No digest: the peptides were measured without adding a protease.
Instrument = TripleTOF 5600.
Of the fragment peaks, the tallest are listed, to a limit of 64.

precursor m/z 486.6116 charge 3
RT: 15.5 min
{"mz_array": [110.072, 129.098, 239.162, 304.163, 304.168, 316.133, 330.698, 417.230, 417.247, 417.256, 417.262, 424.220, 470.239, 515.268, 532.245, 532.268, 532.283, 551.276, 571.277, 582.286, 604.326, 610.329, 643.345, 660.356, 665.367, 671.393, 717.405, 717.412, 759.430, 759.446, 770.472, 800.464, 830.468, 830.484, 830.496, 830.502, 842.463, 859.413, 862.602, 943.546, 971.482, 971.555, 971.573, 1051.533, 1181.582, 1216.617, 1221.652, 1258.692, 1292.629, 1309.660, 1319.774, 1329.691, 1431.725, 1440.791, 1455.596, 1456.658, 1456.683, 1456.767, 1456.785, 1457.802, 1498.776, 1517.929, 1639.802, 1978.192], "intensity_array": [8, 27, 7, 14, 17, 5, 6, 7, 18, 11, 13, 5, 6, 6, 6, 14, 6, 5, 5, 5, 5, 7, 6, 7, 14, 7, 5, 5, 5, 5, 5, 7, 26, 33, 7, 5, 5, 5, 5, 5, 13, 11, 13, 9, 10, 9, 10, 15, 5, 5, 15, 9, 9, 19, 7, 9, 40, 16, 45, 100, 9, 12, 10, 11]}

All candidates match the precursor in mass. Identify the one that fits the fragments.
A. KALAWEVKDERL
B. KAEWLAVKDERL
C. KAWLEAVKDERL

Candidate B. Matching b and y ions: 8 for A, 11 for B and 9 for C.

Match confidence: confident
Assignments:
y3 +ERL: 417.247
y4 +D: 532.268
y5 +K: 660.356
y5^2: 330.698
y6 +V: 759.430
y7 +A: 830.468
y8 +L: 943.546
y10 +EW: 1258.692
y11 +A: 1329.691
y11^2: 665.367
b4: 515.268
y5-17: 643.345
b5-18: 610.329
b11-17: 1309.660
precursor: 1457.802